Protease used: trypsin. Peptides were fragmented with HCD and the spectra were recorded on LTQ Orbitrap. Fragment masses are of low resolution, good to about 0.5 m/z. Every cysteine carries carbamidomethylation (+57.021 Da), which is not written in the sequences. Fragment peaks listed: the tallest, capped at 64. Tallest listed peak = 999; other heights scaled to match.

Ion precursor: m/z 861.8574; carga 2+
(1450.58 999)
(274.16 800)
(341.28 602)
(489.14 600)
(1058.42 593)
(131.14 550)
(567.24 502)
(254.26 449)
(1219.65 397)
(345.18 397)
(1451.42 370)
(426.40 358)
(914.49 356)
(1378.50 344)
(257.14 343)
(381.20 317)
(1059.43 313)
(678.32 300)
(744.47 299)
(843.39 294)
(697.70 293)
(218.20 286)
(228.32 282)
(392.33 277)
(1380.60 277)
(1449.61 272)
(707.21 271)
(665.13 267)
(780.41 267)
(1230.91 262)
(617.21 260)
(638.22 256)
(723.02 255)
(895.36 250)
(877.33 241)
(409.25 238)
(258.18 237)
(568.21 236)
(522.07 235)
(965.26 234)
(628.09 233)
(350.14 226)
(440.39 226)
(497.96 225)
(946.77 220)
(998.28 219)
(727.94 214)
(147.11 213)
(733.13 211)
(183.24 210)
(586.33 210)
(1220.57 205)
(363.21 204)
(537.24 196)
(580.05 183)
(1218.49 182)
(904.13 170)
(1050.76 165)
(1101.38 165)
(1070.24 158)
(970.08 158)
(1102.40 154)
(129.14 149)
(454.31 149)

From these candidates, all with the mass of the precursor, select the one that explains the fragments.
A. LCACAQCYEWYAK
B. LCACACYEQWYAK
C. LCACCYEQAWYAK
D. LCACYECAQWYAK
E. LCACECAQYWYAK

Candidate C. Tally of matched b and y ions: 9 for A, 9 for B, 13 for C, 9 for D and 9 for E.

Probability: 0.99
Peak assignments:
  274.16 b2
  1058.42 y8
  567.24 y4
  345.18 b3
  1378.50 y10
  381.20 y3
  1059.43 y8 M+1
  218.20 y2
  1449.61 y11
  665.13 b5
  638.22 y5
  895.36 y7
  568.21 y4 M+1
  147.11 y1
  363.21 y3-18
  1218.49 y9
  129.14 y1-18